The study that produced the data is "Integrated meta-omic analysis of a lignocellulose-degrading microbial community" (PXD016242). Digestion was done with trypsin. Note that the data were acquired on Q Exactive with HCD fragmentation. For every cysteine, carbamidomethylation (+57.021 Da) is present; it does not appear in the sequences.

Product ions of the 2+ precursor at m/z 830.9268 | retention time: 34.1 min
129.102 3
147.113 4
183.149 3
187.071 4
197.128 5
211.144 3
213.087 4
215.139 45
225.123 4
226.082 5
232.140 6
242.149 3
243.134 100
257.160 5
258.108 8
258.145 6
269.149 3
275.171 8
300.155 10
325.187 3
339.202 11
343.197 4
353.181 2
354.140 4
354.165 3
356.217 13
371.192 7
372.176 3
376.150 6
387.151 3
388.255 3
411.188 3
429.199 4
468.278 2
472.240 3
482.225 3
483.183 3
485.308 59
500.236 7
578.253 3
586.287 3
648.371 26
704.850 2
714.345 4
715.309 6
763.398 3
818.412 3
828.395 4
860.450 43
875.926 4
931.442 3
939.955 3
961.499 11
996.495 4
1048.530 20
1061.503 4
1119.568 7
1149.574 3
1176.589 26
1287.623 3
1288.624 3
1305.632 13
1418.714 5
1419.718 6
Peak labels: 147.113 (y1 +K) | 275.171 (y2 +Q) | 388.255 (y3 +L) | 485.308 (y4 +P) | 648.371 (y5 +Y) | 763.398 (y6 +D) | 860.450 (y7 +P) | 961.499 (y8 +T) | 1048.530 (y9 +S) | 1119.568 (y10 +A) | 1176.589 (y11 +G) | 1305.632 (y12 +E) | 1418.714 (y13 +I) | 243.134 (b2 +IE) | 356.217 (b3 +I) | 129.102 (y1-H2O) | 257.160 (y2-H2O) | 258.145 (y2-NH3) | 468.278 (y4-NH3) | 1287.623 (y12-H2O) | 225.123 (b2-H2O) | 215.139 (a2) | 183.149 (internal PL-CO) | 187.071 (internal EG) | 211.144 (internal PL) | 213.087 (internal PD) | 242.149 (internal LQ) | 258.108 (internal EGA) | 300.155 (internal IEG) | 339.202 (internal PLQ) | 354.165 (internal EIE-H2O) | 371.192 (internal IEGA) | 372.176 (internal EIE) | 376.150 (internal PDY) | 429.199 (internal EIEG) | 586.287 (internal PDYPL) | 714.345 (internal PDYPLQ) | 1288.624 (y12-H2O 13C) | 1419.718 (y13 13C)
First choice: IEIEGASTPDYPLQK, 0.99
Mods: none | Formula: C74H117N17O26 | Error: +2.1 ppm | Explained intensity: 84% | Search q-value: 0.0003 | Neutral mass: 1659.839 Da | Residues whose order the peaks leave open: I1-E2